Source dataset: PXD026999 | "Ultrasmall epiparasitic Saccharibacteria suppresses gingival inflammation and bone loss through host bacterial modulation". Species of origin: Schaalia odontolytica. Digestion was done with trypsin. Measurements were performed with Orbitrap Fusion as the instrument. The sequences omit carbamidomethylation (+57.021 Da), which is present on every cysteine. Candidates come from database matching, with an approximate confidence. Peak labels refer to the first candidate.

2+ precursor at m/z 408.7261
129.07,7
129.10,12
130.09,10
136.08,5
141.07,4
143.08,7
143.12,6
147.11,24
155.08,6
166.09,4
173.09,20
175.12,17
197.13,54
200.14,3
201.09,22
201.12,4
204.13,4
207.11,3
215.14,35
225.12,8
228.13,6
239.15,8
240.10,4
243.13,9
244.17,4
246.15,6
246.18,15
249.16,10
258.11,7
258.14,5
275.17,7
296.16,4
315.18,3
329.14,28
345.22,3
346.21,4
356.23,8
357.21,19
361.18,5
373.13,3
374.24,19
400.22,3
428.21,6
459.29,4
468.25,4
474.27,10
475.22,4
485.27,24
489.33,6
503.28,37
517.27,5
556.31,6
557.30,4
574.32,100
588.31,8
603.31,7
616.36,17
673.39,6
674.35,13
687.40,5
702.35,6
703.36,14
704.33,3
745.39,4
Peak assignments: 147.11 -> y1, 246.18 -> y2, 374.24 -> y3, 503.28 -> y4, 574.32 -> y5, 687.40 -> y6, 243.13 -> b2, 129.10 -> y1-H2O, 130.09 -> y1-NH3, 356.23 -> y3-H2O, 357.21 -> y3-NH3, 485.27 -> y4-H2O, 556.31 -> y5-H2O, 225.12 -> b2-H2O, 296.16 -> b3-H2O, 215.14 -> a2, 173.09 -> internal AE-CO, 200.14 -> internal QV-CO, 201.09 -> internal AE, 228.13 -> internal QV, 240.10 -> internal EQ-H2O, 258.11 -> internal EQ, 329.14 -> internal AEQ, 428.21 -> internal AEQV
Leading candidate: ELAEQVK
Posterior probability: 99%
PTMs: none
Molecular formula: C35H61N9O13
Precursor error: -1.5 ppm
Share of listed intensity explained: 59%
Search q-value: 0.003
From protein: Serine--tRNA ligase (serS, A0A0V8RYT6)
Order not fixed by the main ion series: none